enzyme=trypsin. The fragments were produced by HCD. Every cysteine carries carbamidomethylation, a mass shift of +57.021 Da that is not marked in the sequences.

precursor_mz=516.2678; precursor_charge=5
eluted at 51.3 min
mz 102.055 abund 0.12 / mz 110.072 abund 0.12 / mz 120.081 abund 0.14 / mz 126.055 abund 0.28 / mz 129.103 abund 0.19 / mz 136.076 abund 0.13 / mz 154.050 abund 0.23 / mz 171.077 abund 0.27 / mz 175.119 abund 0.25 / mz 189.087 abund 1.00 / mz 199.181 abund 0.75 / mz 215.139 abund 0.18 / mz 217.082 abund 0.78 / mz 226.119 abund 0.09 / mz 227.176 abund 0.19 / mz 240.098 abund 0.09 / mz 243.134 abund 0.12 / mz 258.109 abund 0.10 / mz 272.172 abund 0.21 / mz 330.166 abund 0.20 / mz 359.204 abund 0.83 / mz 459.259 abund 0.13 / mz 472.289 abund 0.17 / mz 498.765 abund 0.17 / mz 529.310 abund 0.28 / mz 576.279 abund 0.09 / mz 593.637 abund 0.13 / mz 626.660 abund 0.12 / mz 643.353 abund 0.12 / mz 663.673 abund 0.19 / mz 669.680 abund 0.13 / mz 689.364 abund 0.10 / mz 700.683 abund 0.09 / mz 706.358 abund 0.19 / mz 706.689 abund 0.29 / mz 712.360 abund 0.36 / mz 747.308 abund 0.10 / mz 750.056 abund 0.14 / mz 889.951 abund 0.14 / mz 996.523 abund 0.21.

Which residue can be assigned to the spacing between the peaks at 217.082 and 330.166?
Difference 113.084, in line with leucine or isoleucine (L/I) (residue mass 113.084).

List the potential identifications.
1. SELIEQVMKEEHKPQQNGISPR - very strong

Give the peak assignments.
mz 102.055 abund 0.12 imm E / mz 110.072 abund 0.12 imm H / mz 120.081 abund 0.14 unassigned / mz 126.055 abund 0.28 unassigned / mz 129.103 abund 0.19 unassigned / mz 136.076 abund 0.13 unassigned / mz 154.050 abund 0.23 unassigned / mz 171.077 abund 0.27 unassigned / mz 175.119 abund 0.25 y1 / mz 189.087 abund 1.00 a2 / mz 199.181 abund 0.75 int(LI-CO) / mz 215.139 abund 0.18 int(EL-CO) / mz 217.082 abund 0.78 b2 / mz 226.119 abund 0.09 int(PQ) / mz 227.176 abund 0.19 int(LI) / mz 240.098 abund 0.09 int(EQ-H2O) / mz 243.134 abund 0.12 int(EL) / mz 258.109 abund 0.10 int(EQ) / mz 272.172 abund 0.21 y2 / mz 330.166 abund 0.20 b3 / mz 359.204 abund 0.83 y3 / mz 459.259 abund 0.13 unassigned / mz 472.289 abund 0.17 y4 / mz 498.765 abund 0.17 y9²⁺ / mz 529.310 abund 0.28 y5 / mz 576.279 abund 0.09 unassigned / mz 593.637 abund 0.13 y15³⁺ / mz 626.660 abund 0.12 y16³⁺ / mz 643.353 abund 0.12 y6 / mz 663.673 abund 0.19 unassigned / mz 669.680 abund 0.13 unassigned / mz 689.364 abund 0.10 unassigned / mz 700.683 abund 0.09 unassigned / mz 706.358 abund 0.19 unassigned / mz 706.689 abund 0.29 unassigned / mz 712.360 abund 0.36 y18³⁺ / mz 747.308 abund 0.10 unassigned / mz 750.056 abund 0.14 y19³⁺ / mz 889.951 abund 0.14 y15²⁺ / mz 996.523 abund 0.21 y9.

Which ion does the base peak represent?
Identity of m/z 189.087: a2 - the first 2 residues (SE), charge 1+, minus CO.